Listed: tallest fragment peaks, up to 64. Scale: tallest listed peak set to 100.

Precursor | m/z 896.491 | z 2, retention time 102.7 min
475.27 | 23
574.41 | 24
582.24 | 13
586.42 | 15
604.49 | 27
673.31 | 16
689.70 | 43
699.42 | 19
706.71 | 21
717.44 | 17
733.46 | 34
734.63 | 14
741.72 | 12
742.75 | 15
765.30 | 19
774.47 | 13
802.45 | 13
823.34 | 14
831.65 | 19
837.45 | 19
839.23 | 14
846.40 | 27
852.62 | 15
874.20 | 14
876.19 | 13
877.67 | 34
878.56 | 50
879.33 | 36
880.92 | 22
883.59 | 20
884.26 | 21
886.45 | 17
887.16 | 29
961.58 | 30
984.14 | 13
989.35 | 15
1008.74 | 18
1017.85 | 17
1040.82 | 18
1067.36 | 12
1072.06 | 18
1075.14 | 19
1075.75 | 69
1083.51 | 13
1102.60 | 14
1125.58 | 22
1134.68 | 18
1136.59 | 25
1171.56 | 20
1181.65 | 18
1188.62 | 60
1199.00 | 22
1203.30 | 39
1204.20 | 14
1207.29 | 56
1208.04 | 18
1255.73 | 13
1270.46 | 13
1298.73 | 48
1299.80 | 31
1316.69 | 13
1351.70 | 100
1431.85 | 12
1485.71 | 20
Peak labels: [(733.46, "y6"), (846.40, "y7"), (961.58, "y8"), (1075.75, "y9"), (1188.62, "y10"), (1351.70, "y11"), (717.44, "b6"), (831.65, "b7"), (1431.85, "b12"), (699.42, "b6-H2O"), (586.42, "b5-H2O or y5-H2O"), (604.49, "b5 or y5"), (1171.56, "y10-NH3 or b10-NH3"), (734.63, "y6 13C")]
Leading candidate: LTLIYLNDLENETLK (prob. 99%)
Chemical formula: C81H134N18O27
Bond coverage: 7 of 14
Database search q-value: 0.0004
Protein: Myosin-4 (MYO4, P32492)
Residues: 1218-1232
Protein's organism: Saccharomyces cerevisiae
Neutral mass: 1790.967 Da
Order not shown by the fragments: L1-I4, E10-E12, T13-K15

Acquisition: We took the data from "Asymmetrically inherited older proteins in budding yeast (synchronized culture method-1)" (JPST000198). Sampled organism(s): Saccharomyces cerevisiae. The sample: material: mother cells; treatment: alpha-factor synchronization; time: one cell cycle after G1 release; fraction: fraction 3. Protease used: trypsin. Mass spectrometer: LTQ Orbitrap. Fragment m/z values are accurate only to about 0.5.